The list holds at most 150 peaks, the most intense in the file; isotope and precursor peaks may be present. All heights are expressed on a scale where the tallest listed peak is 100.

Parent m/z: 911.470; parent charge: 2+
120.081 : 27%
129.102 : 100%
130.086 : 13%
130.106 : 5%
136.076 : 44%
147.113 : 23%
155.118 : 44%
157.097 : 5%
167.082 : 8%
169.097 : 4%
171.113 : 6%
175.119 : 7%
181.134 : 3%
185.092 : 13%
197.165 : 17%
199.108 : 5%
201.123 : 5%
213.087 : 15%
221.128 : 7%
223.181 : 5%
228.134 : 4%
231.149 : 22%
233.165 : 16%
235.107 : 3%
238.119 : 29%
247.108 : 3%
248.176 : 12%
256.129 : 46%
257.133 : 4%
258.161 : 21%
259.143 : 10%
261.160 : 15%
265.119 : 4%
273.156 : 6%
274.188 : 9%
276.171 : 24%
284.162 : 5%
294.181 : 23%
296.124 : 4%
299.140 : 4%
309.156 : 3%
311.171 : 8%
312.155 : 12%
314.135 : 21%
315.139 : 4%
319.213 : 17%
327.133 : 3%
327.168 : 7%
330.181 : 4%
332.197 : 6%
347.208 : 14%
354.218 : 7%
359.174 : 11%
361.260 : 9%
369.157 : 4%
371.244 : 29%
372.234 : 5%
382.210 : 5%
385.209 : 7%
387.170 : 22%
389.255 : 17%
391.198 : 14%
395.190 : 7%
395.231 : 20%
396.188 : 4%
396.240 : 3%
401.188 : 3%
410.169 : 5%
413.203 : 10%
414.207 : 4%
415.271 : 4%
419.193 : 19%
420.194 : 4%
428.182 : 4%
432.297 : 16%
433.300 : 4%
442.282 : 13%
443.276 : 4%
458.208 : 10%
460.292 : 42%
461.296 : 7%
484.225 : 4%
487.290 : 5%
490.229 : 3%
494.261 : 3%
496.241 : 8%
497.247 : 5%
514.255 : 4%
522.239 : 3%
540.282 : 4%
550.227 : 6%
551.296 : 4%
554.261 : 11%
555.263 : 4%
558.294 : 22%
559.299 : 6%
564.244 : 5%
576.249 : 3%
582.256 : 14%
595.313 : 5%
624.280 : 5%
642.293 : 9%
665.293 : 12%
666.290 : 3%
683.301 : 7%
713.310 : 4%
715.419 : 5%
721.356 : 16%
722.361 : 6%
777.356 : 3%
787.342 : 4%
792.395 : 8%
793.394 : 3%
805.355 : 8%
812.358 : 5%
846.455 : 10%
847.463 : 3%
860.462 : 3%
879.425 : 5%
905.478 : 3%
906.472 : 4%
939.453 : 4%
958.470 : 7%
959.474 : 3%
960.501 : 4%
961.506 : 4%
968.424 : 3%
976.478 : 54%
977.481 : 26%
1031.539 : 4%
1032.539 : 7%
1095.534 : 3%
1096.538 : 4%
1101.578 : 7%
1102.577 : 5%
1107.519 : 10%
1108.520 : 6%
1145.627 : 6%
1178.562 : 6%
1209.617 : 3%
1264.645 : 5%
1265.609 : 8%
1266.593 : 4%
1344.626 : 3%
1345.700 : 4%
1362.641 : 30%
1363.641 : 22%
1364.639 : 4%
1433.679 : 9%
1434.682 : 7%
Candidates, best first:
- KFIAPSAMPSAYYTFK (confident, 99%)
Formula: C88H128N18O22S | Calculated monoisotopic mass: 1820.9171 Da | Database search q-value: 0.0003 | Protein's organism: Treponema denticola
Peaks accounted for: 120.081: immonium F; 129.102: y1-H2O; 130.086: y1-NH3; 130.106: y1-H2O isotope; 136.076: immonium Y; 147.113: y1; 157.097: PS-CO internal; 167.082: PS-H2O internal; 169.097: AP internal; 185.092: PS internal; 233.165: FI-CO internal; 235.107: AY internal; 238.119: APS-H2O internal; 247.108: YT-H2O internal; 248.176: a2; 256.129: APS internal; 257.133: APS internal isotope; 258.161: b2-H2O; 259.143: b2-NH3; 261.160: FI internal; 265.119: YT internal; 276.171: b2; 294.181: y2; 299.140: YY-CO internal; 327.133: YY internal; 327.168: APSA internal; 332.197: FIA internal; 361.260: a3; 371.244: b3-H2O; 387.170: PSAM internal; 389.255: b3; 395.231: y3; 410.169: YYT-H2O internal; 419.193: PSAY internal; 420.194: PSAY internal isotope; 428.182: YYT internal; 432.297: a4; 433.300: a4 isotope; 442.282: b4-H2O; 460.292: b4; 461.296: b4 isotope; 484.225: PSAMP internal; 540.282: y4-H2O; 551.296: b11++; 554.261: y9++; 558.294: y4; 559.299: y4 isotope; 582.256: PSAYY internal; 683.301: PSAYYT internal; 715.419: b7; 721.356: y5; 722.361: y5 isotope; 792.395: y6; 793.394: y6 isotope; 846.455: b8; 847.463: b8 isotope; 879.425: y7; 958.470: y8-H2O; 959.474: y8-H2O isotope; 976.478: y8; 977.481: y8 isotope; 1101.578: b11; 1102.577: b11 isotope; 1107.519: y9; 1108.520: y9 isotope; 1178.562: y10; 1264.645: b12; 1344.626: y12-H2O; 1362.641: y12; 1363.641: y12 isotope; 1364.639: y12 2nd isotope; 1433.679: y13; 1434.682: y13 isotope
Probable second peptide in the scan: TPDVTVLATGSEVSM(+15.99)AVK, charge 2, m/z 910.97; its peaks: 199.108: b2; 314.135: b3; 413.203: b4; 514.255: b5; 1095.534: y11

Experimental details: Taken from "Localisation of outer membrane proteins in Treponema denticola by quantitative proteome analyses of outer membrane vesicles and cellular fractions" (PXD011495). Sample from Treponema denticola ATCC 35405. Sample details: strain: ATCC 35405. Peptides were produced with trypsin as the protease. The instrument in this experiment was Q Exactive; ions were fragmented by HCD.